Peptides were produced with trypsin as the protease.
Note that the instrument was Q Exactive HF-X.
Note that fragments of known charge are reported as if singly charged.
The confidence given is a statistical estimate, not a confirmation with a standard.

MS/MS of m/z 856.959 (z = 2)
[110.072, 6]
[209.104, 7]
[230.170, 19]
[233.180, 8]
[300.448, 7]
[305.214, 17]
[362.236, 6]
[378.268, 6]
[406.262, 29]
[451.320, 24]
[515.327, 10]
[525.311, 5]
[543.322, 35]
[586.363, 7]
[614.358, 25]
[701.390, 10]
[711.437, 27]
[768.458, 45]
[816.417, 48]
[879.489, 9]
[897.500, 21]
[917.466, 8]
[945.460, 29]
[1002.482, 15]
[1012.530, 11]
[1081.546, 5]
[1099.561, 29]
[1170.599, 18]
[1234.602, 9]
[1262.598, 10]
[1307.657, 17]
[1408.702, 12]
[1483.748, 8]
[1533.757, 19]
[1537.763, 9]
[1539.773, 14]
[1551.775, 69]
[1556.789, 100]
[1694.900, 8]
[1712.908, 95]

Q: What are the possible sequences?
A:
* (tmtpro)-THASDEGPYK(tmtpro), 0.99

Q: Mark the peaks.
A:
- 110.07: Imm-H
- 209.10: internal-HA
- 305.21: tag ion
- 378.27: a1+
- 406.26: b1+
- 451.32: y1+
- 515.33: a2+
- 525.31: b2-H2O+
- 543.32: b2+
- 586.36: a3+
- 614.36: b3+
- 701.39: b4+
- 711.44: y3+
- 768.46: y4+
- 816.42: b5+
- 879.49: y5-H2O+
- 897.50: y5+
- 917.47: a6+
- 945.46: b6+
- 1002.48: b7+
- 1012.53: y6+
- 1081.55: y7-H2O+
- 1099.56: y7+
- 1170.60: y8+
- 1234.60: a9+
- 1262.60: b9+
- 1307.66: y9+
- 1712.91: parent+

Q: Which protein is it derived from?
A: Titin (TTN, Q8WZ42), residues 2507 to 2516.